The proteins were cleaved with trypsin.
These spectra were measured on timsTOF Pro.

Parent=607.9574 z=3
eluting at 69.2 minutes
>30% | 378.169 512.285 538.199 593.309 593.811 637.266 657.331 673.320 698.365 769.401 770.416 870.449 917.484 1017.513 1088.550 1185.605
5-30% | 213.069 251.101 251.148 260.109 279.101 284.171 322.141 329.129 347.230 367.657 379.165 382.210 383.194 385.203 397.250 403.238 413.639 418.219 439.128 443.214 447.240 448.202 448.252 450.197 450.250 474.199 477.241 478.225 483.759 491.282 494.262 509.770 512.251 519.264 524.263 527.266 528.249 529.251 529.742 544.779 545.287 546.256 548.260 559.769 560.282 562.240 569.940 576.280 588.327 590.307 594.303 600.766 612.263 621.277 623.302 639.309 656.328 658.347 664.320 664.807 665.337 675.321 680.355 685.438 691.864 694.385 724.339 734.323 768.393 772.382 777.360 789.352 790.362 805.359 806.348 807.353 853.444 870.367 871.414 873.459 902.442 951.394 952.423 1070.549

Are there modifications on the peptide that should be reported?
Reportable modification: yes; carbamidomethylation on C5.

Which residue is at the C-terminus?
Lysine (K).

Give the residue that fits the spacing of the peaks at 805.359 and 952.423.
Gap: 147.064 | Match: phenylalanine (F) | Residue mass: 147.068

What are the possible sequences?
YDVVC(+57.02)PAFTAWDLHK [99%]

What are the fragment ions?
ion	m/z
y2	284.171
y3	397.250
y4	512.285
y5	698.365
y6	769.401
y6 2+	385.203
y7	870.449
y8	1017.513
y9	1088.550
y9 2+	544.779
y10	1185.605
y10 2+	593.309
y11 2+	673.320
y13 2+	772.382
b2	279.101
b3	378.169
b4	477.241
b5	637.266
b6	734.323
b7	805.359
b8	952.423
y5-H2O	680.355
y9-H2O	1070.549
y11-H2O 2+	664.320
y11-NH3 2+	664.807
a2	251.101
a7	777.360
internal LH	251.148
internal VC(+57.02)	260.109
internal C(+57.02)PA	329.129
internal DVVC(+57.02)	474.199
y10 2+ 13C	593.811